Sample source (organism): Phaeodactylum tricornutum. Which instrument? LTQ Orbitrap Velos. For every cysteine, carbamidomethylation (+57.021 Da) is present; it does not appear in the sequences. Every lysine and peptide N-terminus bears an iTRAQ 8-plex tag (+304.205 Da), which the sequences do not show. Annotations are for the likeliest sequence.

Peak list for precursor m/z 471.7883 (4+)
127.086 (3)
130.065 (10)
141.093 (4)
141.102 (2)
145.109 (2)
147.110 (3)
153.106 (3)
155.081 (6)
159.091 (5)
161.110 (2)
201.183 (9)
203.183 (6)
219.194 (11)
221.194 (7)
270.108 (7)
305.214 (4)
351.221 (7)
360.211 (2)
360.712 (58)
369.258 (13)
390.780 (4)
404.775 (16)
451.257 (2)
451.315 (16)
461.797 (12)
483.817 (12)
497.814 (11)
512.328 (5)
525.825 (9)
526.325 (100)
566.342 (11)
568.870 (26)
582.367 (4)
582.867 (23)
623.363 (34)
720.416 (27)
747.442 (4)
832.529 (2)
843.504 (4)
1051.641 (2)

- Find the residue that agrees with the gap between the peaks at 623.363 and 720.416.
  Observed 97.053, residue mass 97.053, matched to proline (P).

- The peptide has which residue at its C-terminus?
  Lysine, K.

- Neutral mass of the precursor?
  1883.124 Da = 4 × (m/z − 1.00728).

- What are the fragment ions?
  - y1, 451.32
- y2, 566.34
- y3, 623.36
- y4, 720.42
- y4²⁺, 360.71
- b1²⁺, 369.26
- b2²⁺, 404.78
- b3²⁺, 497.81
- b4, 1051.64
- b4²⁺, 526.33
- b5²⁺, 582.87
- internal PG-CO, 127.09
- internal PG, 155.08
- internal PGD, 270.11
- immonium W, 159.09
- tag ion, 305.21

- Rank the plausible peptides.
  KAWGLPGDK - 99%

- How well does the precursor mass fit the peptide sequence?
  Expected m/z 471.7922; deviation -8.3 ppm.

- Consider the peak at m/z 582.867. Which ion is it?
  Peak at m/z 582.867, assigned b5²⁺: the first 5 residues (KAWGL), charge 2+.